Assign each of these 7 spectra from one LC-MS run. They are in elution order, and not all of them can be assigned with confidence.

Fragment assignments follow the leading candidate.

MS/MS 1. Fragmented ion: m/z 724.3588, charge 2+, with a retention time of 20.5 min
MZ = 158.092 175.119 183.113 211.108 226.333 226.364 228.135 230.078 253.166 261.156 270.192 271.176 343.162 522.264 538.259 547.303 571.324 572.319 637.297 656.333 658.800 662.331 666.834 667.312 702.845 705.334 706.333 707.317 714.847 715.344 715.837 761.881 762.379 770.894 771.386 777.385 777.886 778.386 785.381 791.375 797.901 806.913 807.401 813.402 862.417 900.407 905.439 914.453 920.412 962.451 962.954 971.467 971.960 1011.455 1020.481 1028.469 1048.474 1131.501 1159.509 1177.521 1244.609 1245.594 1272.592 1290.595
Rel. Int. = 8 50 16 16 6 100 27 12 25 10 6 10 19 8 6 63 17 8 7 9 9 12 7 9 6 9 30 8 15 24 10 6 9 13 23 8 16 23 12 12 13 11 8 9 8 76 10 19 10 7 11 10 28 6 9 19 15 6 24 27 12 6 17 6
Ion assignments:
mz,ion
175.119,y1
547.303,y4
662.331,y5
791.375,y6
920.412,y7
1048.474,y8
1177.521,y9
667.312,y10(2+)
270.192,b2
656.333,b5
785.381,b6
900.407,b7
1028.469,b8
1159.509,b9
1272.592,b10
158.092,y1-NH3
271.176,y2-NH3
658.800,y10-NH3(2+)
253.166,b2-NH3
714.847,precursor-H2O(2+)
715.344,precursor-NH3(2+)
Ranking:
1. LREQEEDQMLR picked at isotope +1 | high, 99%
Calculated monoisotopic mass: 1445.6933 Da; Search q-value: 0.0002; Protein: MICAL-like protein 2 (MICALL2, Q8IY33); Taxon: Homo sapiens

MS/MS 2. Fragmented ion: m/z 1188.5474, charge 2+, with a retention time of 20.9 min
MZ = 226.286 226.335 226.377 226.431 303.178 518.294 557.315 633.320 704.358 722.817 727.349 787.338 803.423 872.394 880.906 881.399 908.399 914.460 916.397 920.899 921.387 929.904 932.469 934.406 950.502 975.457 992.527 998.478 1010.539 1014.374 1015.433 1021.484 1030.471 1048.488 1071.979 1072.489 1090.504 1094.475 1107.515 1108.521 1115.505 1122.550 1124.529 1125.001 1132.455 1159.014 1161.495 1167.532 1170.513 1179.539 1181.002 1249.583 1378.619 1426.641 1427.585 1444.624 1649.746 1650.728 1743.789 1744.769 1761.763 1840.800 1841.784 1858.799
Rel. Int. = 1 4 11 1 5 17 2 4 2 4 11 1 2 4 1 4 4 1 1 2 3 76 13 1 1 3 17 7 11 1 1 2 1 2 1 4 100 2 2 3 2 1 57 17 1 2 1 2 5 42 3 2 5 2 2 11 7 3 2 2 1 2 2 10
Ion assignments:
mz,ion
518.294,y5
633.320,y6
704.358,y7
803.423,y8
932.469,y9
1249.583,y12
1378.619,y13
1649.746,y15
727.349,b6
998.478,b8
1444.624,b12
722.817,b12(2+)
787.338,b13(2+)
1743.789,b15
872.394,b15(2+)
1858.799,b16
929.904,b16(2+)
1015.433,b18(2+)
1071.979,b19(2+)
1115.505,b20(2+)
914.460,y9-H2O
1030.471,y10-NH3
1840.800,b16-H2O
1841.784,b16-NH3
920.899,b16-H2O(2+)
921.387,b16-NH3(2+)
1179.539,precursor-H2O(2+)
Ranking:
1. RQAQQDRDEMADEVAN[+0.9840]GNLSK | high, 99%
Calculated monoisotopic mass: 2375.0772 Da; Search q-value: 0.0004; Protein: Myosin-14 (MYH14, Q7Z406); Taxon: Homo sapiens

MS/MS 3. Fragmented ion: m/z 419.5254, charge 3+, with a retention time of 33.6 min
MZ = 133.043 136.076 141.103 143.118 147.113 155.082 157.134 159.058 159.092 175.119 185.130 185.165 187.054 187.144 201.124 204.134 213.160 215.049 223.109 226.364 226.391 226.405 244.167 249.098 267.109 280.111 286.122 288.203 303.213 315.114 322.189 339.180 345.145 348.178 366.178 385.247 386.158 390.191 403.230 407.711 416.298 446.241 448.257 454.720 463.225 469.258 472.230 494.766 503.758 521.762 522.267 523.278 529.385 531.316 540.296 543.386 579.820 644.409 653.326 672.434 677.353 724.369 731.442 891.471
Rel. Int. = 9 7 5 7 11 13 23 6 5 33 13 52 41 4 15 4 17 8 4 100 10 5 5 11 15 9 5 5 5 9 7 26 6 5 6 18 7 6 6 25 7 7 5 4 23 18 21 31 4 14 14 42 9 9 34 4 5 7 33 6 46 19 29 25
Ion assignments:
mz,ion
175.119,y1
322.189,y2
469.258,y3
540.296,y4
677.353,y5
339.180,y5(2+)
407.711,y6(2+)
472.230,y7(2+)
521.762,y8(2+)
348.178,y8(3+)
215.049,b2
463.225,y7-H2O(2+)
187.054,a2
286.122,a3
366.178,internal VEH
522.267,y8(2+) isotope
Ranking:
1. C[+39.9949]AVEHHAFFR | medium, 75%

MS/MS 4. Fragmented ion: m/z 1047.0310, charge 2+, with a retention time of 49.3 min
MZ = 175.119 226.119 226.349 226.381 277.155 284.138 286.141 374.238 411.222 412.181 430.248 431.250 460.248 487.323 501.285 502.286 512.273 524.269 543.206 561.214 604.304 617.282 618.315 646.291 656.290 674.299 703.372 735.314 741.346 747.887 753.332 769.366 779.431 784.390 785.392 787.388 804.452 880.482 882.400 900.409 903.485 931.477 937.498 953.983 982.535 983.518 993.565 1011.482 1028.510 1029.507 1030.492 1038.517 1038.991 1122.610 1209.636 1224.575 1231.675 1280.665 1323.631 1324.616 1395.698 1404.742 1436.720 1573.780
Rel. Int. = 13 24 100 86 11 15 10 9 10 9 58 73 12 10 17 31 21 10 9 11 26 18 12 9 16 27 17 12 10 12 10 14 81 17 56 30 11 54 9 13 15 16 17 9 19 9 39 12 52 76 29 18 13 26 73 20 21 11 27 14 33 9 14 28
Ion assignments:
mz,ion
175.119,y1
804.452,y7
1224.575,y10
1323.631,y11
1436.720,y12
1573.780,y13
787.388,y13(2+)
1029.507,b8
1038.517,precursor-NH3(2+)
Ranking:
1. KEYVHLVC[+57.0215]Q[+0.9840]MRMTGAIR | medium, 70%

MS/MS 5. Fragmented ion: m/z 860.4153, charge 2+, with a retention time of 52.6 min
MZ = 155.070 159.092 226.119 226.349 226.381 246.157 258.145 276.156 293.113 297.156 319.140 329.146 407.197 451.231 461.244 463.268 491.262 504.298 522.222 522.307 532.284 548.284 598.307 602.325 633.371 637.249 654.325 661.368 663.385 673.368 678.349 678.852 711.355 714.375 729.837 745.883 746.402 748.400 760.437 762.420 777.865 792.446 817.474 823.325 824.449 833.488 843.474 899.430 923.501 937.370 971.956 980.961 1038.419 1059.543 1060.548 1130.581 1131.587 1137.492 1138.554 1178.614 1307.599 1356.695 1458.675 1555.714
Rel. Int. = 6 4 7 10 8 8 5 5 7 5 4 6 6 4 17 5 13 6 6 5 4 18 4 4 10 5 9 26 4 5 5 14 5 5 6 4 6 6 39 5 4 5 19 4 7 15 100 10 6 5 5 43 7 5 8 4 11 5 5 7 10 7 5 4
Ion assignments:
mz,ion
246.157,y2
602.325,y6
673.368,y7
843.474,y9
1059.543,y11
1130.581,y12
1356.695,y14
678.852,y14(2+)
293.113,b2
Ranking:
1. YEAPQ[+0.9840]ATDGLAGALDAR | fairly high, 90%
Calculated monoisotopic mass: 1718.8111 Da; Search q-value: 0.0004; Protein: Target of Myb1 membrane trafficking protein (TOM1, O60784); Taxon: Homo sapiens

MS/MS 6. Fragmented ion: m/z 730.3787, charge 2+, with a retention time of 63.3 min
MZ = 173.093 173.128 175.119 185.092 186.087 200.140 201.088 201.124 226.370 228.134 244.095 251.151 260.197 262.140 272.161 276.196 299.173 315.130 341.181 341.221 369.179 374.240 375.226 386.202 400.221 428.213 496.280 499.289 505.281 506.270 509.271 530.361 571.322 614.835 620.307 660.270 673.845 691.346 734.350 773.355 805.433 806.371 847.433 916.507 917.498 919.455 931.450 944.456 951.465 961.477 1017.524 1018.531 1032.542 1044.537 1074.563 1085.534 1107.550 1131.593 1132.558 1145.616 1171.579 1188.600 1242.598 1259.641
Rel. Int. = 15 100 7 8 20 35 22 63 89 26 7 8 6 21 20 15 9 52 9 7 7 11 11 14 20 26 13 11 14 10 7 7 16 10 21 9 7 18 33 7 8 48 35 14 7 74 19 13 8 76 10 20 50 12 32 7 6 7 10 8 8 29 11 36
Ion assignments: nothing assigned
Ranking: not identified

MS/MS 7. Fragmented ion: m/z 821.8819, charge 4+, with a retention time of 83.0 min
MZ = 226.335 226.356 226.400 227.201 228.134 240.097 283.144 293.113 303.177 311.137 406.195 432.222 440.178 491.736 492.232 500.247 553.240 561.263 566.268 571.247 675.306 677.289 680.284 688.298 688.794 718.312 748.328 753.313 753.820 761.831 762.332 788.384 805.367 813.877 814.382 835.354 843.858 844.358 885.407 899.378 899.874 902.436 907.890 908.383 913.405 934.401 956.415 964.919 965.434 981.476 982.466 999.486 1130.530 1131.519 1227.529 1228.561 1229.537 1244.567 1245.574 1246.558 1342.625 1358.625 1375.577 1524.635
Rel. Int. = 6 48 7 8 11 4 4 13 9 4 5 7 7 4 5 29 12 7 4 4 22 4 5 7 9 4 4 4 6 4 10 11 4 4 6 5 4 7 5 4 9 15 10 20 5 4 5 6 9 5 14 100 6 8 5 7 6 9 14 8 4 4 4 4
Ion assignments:
mz,ion
303.177,y2
432.222,y3
561.263,y4
675.306,y5
788.384,y6
902.436,y7
999.486,y8
500.247,y8(2+)
1130.530,y9
1244.567,y10
934.401,b8
1375.577,b12
688.298,b12(2+)
761.831,b13(2+)
907.890,b15(2+)
885.407,y7-NH3
981.476,y8-H2O
982.466,y8-NH3
491.736,y8-NH3(2+)
1227.529,y10-NH3
753.313,b13-NH3(2+)
899.378,b15-NH3(2+)
228.134,internal LN
283.144,internal FY-CO
293.113,internal YE
311.137,internal FY
406.195,internal YEI
688.794,b12(2+) isotope
753.820,b13-NH3(2+) isotope
1245.574,y10 isotope
Ranking:
1. ADNN[+0.9840]FNKEQQNAFYEILNMPNLNEEQR | very low, 30%
2. ADN[+0.9840]NFNKEQQNAFYEILNMPNLNEEQR | very low, 30%
3. ADNNFN[+0.9840]KEQQNAFYEILNMPNLNEEQR | very low, 25%
4. ADNNFNKEQQN[+0.9840]AFYEILNMPNLNEEQR | very low, 5%
Protein: Immunoglobulin G-binding protein A (spa, P38507); Taxon: Staphylococcus aureus

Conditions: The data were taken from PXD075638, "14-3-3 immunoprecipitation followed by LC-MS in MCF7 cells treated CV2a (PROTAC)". The biological source of the sample is Homo sapiens. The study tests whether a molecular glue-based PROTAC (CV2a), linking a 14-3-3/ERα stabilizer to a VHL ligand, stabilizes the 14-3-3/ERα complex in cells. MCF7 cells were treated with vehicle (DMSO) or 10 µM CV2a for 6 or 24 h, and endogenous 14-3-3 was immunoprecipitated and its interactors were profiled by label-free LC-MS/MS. Recorded for this sample: strain: MCF7; material: cells; extract: pan-14-3-3 immunoprecipitation. The digest was prepared with trypsin. The mass spectrometer used was Orbitrap Exploris 480, with HCD as the fragmentation method.